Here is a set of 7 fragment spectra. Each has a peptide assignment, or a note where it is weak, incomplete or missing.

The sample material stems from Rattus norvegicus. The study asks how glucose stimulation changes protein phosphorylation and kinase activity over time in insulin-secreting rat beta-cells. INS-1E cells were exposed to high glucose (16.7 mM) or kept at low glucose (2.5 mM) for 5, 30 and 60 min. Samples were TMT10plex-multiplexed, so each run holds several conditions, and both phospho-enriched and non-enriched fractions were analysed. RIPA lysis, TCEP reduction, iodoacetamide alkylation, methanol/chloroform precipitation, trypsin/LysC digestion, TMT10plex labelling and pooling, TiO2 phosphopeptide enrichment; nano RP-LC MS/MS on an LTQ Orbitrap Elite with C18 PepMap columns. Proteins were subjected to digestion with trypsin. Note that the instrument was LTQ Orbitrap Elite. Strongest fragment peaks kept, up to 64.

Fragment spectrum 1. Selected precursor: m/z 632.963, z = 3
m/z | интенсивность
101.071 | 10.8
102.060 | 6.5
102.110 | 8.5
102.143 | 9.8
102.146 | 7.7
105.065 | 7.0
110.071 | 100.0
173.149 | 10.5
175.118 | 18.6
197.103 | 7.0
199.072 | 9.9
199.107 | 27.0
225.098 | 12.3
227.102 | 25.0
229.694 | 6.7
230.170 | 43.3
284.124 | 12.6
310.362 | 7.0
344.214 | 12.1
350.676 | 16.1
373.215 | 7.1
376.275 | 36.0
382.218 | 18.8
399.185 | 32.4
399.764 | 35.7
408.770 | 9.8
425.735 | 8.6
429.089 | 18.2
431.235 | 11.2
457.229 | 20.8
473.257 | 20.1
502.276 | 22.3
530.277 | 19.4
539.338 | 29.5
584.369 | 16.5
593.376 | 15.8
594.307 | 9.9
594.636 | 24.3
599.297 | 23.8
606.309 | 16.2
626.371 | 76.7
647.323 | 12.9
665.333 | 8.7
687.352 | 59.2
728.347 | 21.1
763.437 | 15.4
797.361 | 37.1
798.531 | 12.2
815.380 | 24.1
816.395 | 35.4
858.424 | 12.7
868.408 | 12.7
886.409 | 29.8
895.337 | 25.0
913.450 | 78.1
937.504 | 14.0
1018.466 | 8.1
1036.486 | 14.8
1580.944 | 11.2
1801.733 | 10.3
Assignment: (tmt)-SSSSSS(ph)QSSHSYK(tmt)
Probability correct: 40%
Also possible: (tmt)-SS(ph)SSSSQSSHSYK(tmt) - 15%; (tmt)-SSS(ph)SSSQSSHSYK(tmt) - 15%; (tmt)-S(ph)SSSSSQSSHSYK(tmt) - 10%; other - 20%
The peaks do not settle the modification site.
Interpreted peaks for the first candidate:
y1 376.275
y2 539.338
y3 626.371
y4 763.437
y4²⁺ 382.218
y5²⁺ 425.735
y6 937.504
b5 665.333
y4-H2O²⁺ 373.215
b3-H2O 473.257
b5-H2O 647.323
b9-H3PO4 1036.486
Imm-Q 101.071
Imm-H 110.071
intact tag 230.170

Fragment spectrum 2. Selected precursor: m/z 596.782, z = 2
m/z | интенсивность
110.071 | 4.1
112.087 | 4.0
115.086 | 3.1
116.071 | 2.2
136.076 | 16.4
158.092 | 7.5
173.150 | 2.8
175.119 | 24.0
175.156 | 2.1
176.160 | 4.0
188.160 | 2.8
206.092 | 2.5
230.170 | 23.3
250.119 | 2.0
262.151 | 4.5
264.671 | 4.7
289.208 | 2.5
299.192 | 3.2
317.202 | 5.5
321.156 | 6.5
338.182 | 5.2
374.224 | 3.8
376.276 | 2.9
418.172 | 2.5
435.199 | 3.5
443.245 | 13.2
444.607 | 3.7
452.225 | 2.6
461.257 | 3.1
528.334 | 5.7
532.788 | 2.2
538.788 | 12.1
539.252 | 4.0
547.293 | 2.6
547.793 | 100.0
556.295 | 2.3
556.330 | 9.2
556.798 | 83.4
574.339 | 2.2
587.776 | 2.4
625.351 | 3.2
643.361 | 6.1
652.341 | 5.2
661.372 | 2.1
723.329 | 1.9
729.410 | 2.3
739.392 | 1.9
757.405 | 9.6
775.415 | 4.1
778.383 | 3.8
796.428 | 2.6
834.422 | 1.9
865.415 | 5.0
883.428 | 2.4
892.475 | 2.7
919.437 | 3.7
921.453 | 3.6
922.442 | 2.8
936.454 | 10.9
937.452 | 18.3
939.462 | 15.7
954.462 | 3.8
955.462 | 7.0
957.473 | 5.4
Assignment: (tmt)-SGS(ph)ISNYR
Probability correct: 95%
Share of listed intensity explained: 50%
Interpreted peaks:
y1 175.119
y2 338.182
y3 452.225
y4 539.252
y5 652.341
b1 317.202
b2 374.224
y1-NH3 158.092
y2-NH3 321.156
y3-NH3 435.199
y7-H3PO4 778.383
b3-H3PO4 443.245
b4-H3PO4 556.330
b5-H3PO4 643.361
b5-H2O 723.329
b6-H3PO4 757.405
a1 289.208
prec-H3PO4²⁺ 547.793
prec-H2O²⁺ 587.776
Imm-R-NH3 112.087
Imm-Y 136.076
intact tag 230.170

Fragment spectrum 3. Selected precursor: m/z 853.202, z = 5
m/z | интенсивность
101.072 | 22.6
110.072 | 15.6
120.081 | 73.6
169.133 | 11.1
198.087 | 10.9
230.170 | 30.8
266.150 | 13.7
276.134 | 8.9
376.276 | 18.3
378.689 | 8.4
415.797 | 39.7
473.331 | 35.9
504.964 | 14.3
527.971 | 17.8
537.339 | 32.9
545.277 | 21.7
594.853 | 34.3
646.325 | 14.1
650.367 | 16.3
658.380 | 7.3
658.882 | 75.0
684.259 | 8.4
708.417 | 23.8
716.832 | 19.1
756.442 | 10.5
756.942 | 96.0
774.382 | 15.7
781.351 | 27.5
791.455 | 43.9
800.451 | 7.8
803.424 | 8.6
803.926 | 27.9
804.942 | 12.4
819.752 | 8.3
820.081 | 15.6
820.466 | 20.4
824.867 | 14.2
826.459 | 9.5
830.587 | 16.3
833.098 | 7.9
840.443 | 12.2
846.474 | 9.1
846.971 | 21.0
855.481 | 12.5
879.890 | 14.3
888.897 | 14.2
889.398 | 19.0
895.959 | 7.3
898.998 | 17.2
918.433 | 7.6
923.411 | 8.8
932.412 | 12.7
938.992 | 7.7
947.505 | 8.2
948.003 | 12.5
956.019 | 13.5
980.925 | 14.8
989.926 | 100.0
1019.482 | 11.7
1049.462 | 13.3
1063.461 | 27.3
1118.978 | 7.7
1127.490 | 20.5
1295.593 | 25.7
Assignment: (tmt)-EGETQSGTFEHESQSDFQNSQS(ph)PVQDQDK(tmt)PK(tmt)
Probability correct: 98%
Share of listed intensity explained: 79%
Interpreted peaks:
y1 376.276
y2 473.331
y3 830.587
y3²⁺ 415.797
y5²⁺ 537.339
y6²⁺ 594.853
y7²⁺ 658.882
y8²⁺ 708.417
y9²⁺ 756.942
y9³⁺ 504.964
y10²⁺ 840.443
b3 545.277
b4 646.325
b5 774.382
b7 918.433
b8 1019.482
b10 1295.593
b11²⁺ 716.832
b12²⁺ 781.351
b13²⁺ 824.867
b14²⁺ 888.897
b15²⁺ 932.412
b16²⁺ 989.926
b17²⁺ 1063.461
b18²⁺ 1127.490
y7-NH3²⁺ 650.367
y10-H3PO4²⁺ 791.455
y11-H3PO4²⁺ 855.481
y11-NH3²⁺ 895.959
y12-H3PO4²⁺ 898.998
y13-H3PO4²⁺ 956.019
b14-H2O²⁺ 879.890
b15-H2O²⁺ 923.411
b16-H2O²⁺ 980.925
b18-NH3²⁺ 1118.978
internal FQ 276.134
Imm-Q 101.072
Imm-H 110.072
Imm-F 120.081
intact tag 230.170
b14²⁺ 13C 889.398

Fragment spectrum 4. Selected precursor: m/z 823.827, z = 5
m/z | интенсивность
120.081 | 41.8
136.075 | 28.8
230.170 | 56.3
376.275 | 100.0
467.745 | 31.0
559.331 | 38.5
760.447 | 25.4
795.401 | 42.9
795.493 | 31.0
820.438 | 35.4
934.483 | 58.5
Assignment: (tmt)-VTEFNNVTPLSEEEVASIK(tmt)DVSPSPET(ph)ETAK(tmt)
Probability correct: 15%
Also possible: (tmt)-VTEFNNVT(ph)PLSEEEVASIK(tmt)DVSPSPETETAK(tmt) - 15%; (tmt)-VTEFNNVTPLSEEEVASIK(tmt)DVSPSPETET(ph)AK(tmt) - 15%; (tmt)-VTEFNNVTPLSEEEVASIK(tmt)DVS(ph)PSPETETAK(tmt) - 5%; other - 50%
The peaks do not settle the modification site.
Interpreted peaks for the first candidate:
y1 376.275
b3 559.331
b5 820.438
b6 934.483
y5-H3PO4 760.447
Imm-F 120.081
intact tag 230.170

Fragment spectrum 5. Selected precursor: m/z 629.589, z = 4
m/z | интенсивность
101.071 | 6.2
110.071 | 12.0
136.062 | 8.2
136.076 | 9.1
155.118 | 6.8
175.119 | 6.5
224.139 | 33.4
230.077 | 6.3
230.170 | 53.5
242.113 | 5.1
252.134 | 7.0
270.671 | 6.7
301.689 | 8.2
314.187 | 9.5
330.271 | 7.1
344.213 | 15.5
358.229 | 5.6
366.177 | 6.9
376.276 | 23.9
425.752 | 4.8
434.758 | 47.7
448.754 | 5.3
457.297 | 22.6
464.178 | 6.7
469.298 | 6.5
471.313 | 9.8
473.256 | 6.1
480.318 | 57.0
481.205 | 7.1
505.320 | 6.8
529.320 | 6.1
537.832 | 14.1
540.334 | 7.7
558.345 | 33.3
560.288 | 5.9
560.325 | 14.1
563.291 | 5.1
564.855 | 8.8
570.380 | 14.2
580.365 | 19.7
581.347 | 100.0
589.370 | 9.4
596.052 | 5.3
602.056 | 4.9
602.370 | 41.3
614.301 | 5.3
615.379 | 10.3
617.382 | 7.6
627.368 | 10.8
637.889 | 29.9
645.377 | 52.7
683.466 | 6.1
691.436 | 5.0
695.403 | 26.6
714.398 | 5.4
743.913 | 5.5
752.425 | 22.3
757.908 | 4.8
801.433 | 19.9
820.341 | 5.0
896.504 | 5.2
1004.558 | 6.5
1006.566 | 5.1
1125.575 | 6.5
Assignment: (tmt)-NLTSSS(ph)LNDISDK(tmt)PEK(tmt)
Probability correct: 45%
Also possible: (tmt)-NLTSS(ph)SLNDISDK(tmt)PEK(tmt) - 30%; (tmt)-NLTS(ph)SSLNDISDK(tmt)PEK(tmt) - 20%
The peaks do not settle the modification site.
Interpreted peaks for the first candidate:
y1 376.276
y2 505.320
y3 602.370
y3²⁺ 301.689
y4²⁺ 480.318
y5²⁺ 537.832
y6²⁺ 581.347
y7²⁺ 637.889
y8²⁺ 695.403
y9²⁺ 752.425
b1 344.213
b2 457.297
b3 558.345
b4 645.377
y4-H2O²⁺ 471.313
y5-NH3²⁺ 529.320
y9-NH3²⁺ 743.913
b3-H2O 540.334
b4-H2O 627.368
b5-H2O 714.398
b6-H3PO4 801.433
a4 617.382
internal ND 230.077
internal SDK(tmt) 560.325
intact tag 230.170

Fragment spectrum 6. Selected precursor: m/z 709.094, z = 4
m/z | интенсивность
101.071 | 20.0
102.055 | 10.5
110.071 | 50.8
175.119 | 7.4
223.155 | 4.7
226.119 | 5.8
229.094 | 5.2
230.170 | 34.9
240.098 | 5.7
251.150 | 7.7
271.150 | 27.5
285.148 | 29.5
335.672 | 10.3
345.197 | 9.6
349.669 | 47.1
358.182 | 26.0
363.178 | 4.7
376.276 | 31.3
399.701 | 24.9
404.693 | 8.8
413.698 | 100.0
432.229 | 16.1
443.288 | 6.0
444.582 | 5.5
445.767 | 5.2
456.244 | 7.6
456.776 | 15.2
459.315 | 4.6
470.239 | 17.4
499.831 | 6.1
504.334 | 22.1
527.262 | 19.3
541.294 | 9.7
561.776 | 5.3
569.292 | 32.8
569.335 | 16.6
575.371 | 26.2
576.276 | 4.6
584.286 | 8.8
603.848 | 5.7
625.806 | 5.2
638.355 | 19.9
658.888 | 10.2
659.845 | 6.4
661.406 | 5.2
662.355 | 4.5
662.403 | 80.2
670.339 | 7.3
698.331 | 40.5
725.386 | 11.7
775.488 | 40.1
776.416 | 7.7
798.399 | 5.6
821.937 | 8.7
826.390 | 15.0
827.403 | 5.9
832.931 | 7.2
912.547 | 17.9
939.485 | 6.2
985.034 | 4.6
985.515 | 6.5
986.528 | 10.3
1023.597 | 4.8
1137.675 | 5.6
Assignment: (tmt)-DSHEQLNNTSSSS(ph)PQHLSAQK(tmt)
Probability correct: 70%
Also possible: (tmt)-DSHEQLNNT(ph)SSSSPQHLSAQK(tmt) - 10%; (tmt)-DSHEQLNNTSS(ph)SSPQHLSAQK(tmt) - 5%; (tmt)-DSHEQLNNTS(ph)SSSPQHLSAQK(tmt) - 5%
The peaks do not settle the modification site.
Interpreted peaks for the first candidate:
y1 376.276
y2 504.334
y3 575.371
y4 662.403
y5 775.488
y6 912.547
y6²⁺ 456.776
y8²⁺ 569.335
b1 345.197
b2 432.229
b3 569.292
b3²⁺ 285.148
b4 698.331
b4²⁺ 349.669
b5 826.390
b5²⁺ 413.698
b6²⁺ 470.239
b7²⁺ 527.262
b8²⁺ 584.286
y9-H3PO4²⁺ 603.848
b5-H2O²⁺ 404.693
b9-H2O²⁺ 625.806
a3 541.294
a4 670.339
a5 798.399
internal HL-CO 223.155
internal PQ 226.119
internal NN 229.094
internal HL 251.150
internal PQH 363.178
Imm-Q 101.071
Imm-E 102.055
Imm-H 110.071
intact tag 230.170

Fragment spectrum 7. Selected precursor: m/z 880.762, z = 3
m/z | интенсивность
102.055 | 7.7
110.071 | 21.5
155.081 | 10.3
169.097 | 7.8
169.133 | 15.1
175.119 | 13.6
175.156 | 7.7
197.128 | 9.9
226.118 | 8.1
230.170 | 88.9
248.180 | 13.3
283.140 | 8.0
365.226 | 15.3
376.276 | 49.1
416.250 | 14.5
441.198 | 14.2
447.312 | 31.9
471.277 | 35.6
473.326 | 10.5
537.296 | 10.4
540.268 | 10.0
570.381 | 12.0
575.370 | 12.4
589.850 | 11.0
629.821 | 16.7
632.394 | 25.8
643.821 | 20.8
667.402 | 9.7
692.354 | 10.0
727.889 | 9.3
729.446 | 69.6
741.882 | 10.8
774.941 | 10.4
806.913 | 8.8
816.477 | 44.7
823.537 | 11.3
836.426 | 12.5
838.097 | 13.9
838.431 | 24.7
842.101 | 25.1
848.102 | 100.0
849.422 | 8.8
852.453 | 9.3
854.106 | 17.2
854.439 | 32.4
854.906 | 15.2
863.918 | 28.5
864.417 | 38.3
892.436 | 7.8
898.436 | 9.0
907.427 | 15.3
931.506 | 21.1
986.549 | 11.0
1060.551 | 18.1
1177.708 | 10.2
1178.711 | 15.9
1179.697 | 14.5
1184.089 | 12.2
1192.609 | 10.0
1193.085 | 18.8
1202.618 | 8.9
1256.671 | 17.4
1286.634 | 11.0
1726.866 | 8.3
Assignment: (tmt)-WAS(ph)SREETGAPVEDSPGQAK(tmt)
Probability correct: 45%
Also possible: (tmt)-WASS(ph)REETGAPVEDSPGQAK(tmt) - 30%; (tmt)-WASSREET(ph)GAPVEDSPGQAK(tmt) - 20%
The peaks do not settle the modification site.
Interpreted peaks for the first candidate:
y1 376.276
y2 447.312
y3 575.370
y4 632.394
y5 729.446
y5²⁺ 365.226
y6 816.477
y7 931.506
y8 1060.551
y10 1256.671
b1 416.250
b10-H3PO4 1286.634
b10-H3PO4²⁺ 643.821
b11-H3PO4²⁺ 692.354
b12-H3PO4²⁺ 741.882
b14-H3PO4²⁺ 863.918
b15-H3PO4²⁺ 907.427
prec-H3PO4³⁺ 848.102
internal PG 155.081
internal AP 169.097
internal PV-CO 169.133
internal PV 197.128
internal GAP 226.118
internal PGQ 283.140
internal PVED 441.198
Imm-E 102.055
intact tag 230.170
b14-H3PO4²⁺ 13C 864.417